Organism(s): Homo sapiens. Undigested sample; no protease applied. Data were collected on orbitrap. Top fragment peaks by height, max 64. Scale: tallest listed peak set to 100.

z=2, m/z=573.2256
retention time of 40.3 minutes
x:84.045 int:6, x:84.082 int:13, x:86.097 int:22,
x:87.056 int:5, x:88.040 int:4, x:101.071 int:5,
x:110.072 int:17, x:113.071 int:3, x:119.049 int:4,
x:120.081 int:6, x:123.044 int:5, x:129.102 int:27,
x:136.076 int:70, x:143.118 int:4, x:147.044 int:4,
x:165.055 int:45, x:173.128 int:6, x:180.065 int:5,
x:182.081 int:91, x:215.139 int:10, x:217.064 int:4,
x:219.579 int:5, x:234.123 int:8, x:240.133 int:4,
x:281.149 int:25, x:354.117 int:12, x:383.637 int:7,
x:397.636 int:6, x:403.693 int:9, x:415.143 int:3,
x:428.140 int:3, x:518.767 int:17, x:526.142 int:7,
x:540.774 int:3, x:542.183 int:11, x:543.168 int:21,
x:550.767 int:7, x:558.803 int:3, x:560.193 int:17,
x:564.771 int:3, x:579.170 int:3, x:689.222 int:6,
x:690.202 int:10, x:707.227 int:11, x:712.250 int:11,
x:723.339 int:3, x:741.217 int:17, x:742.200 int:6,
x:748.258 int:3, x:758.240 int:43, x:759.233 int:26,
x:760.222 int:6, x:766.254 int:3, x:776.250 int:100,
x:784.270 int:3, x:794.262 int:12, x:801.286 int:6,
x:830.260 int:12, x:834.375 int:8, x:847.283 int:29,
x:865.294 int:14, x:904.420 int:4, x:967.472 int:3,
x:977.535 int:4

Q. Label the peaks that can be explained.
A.
  182.081 y1
  281.149 y2
  560.193 b5
  707.227 b6
  794.262 b7
  865.294 b8
  428.140 b4-NH3
  542.183 b5-H2O
  543.168 b5-NH3
  689.222 b6-H2O
  690.202 b6-NH3
  776.250 b7-H2O
  847.283 b8-H2O
  101.071 a1
  84.045 Q-NH3 immonium
  87.056 N immonium
  88.040 D immonium
  136.076 Y immonium

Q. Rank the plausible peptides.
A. QSDNDM(ox)SAVY
Probability correct: 99%

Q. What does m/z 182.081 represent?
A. m/z 182.081, ion y1, the last residue (Y), charge 1+.